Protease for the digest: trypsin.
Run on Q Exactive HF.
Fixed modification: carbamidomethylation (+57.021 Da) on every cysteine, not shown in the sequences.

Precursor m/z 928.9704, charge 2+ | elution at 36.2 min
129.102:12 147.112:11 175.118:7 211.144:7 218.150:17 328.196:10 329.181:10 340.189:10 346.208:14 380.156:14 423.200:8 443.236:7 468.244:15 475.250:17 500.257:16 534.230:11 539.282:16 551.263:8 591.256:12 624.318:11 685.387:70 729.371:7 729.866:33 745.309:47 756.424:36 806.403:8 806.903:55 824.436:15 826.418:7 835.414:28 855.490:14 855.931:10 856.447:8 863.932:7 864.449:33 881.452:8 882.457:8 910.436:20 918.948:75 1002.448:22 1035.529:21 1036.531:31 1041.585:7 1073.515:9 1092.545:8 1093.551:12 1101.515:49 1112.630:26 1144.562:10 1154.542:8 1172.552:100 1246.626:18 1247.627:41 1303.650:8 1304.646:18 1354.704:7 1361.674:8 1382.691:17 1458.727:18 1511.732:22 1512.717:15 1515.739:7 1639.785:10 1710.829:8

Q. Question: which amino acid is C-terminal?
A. That is lysine (K).

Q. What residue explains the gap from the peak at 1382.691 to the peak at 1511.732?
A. The interval measures 129.041 and matches glutamate (E), residue mass 129.043.

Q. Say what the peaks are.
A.
129.10,y1-H2O
147.11,y1
211.14,internal-PI
218.15,y2
328.20,y3-H2O
329.18,y3-NH3
340.19,internal-PIE
346.21,y3
468.24,internal-PIEQ
475.25,y4
539.28,internal-PIEQA
551.26,b10^2+
685.39,y6
745.31,b6
756.42,y7
855.49,y8
864.45,y16^2+
1002.45,b9
1041.59,y10
1073.52,a10
1101.52,b10
1112.63,y11
1144.56,a11
1154.54,b11-H2O
1172.55,b11
1382.69,b13
1511.73,b14
1639.79,b15
1710.83,b16

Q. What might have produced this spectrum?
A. EQRSEDASVVAPIEQAK
Confidence: firm
Likely co-fragmented peptide: QGGPGPGGPGGPGGPGGLGGPNR (2+, m/z 927.45): y1 175.12, y4 443.24, y5 500.26, y9 824.44, y10 881.45, y12 1035.53, y15 1246.63, y16 1303.65